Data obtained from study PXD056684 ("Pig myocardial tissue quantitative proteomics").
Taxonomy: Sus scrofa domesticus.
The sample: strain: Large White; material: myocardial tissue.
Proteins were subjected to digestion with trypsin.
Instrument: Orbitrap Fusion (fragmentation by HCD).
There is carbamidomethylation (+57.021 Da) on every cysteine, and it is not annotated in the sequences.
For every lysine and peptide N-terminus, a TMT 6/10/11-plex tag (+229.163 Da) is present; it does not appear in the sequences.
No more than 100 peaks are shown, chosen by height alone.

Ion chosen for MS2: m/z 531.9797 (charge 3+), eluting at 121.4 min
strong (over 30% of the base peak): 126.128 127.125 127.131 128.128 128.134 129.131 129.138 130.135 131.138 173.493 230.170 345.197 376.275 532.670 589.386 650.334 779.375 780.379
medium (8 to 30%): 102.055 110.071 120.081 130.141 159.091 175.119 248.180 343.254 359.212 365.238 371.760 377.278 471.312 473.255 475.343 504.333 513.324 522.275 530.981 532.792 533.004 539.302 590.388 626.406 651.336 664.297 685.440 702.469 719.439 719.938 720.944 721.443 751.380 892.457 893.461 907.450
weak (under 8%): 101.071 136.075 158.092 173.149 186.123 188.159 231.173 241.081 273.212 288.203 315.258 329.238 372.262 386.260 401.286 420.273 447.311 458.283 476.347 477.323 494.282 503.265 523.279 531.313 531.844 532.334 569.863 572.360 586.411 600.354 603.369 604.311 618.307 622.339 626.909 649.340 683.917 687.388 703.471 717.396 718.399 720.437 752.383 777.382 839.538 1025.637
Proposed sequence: EYQELLNVK
Reliability: secure
PTMs: only the fixed ones
Elemental formula: C67[13C]8H122N14[15N]2O21
Monoisotopic mass: 1592.9180 Da
Error: -0.4 ppm
Matched intensity: 64%
Backbone bonds with an ion: 8 of 8
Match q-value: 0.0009
Measured neutral mass: 1592.917 Da
Order taken from the database: none
Fragment ions: y1 (376.275), y2 (475.343), y3 (589.386), y4 (702.469), b1 (359.212), b2 (522.275), b3 (650.334), b4 (779.375), b5 (892.457), y3-NH3 (572.360), y4-NH3 (685.440), a2 (494.282), a3 (622.339), a4 (751.380), Q immonium (101.071), E immonium (102.055), Y immonium (136.075), whole tag (230.170), reporter ion (126.128), reporter ion (127.125), reporter ion (127.131), reporter ion (128.128), reporter ion (128.134), reporter ion (129.131), reporter ion (129.138), reporter ion (130.135), reporter ion (130.141), reporter ion (131.138), whole tag M+1 (231.173), y1 M+1 (377.278), y2 M+1 (476.347), b2 M+1 (523.279), y3 M+1 (590.388), b3 M+1 (651.336), y4 M+1 (703.471), a4 M+1 (752.383), b4 M+1 (780.379), b5 M+1 (893.461)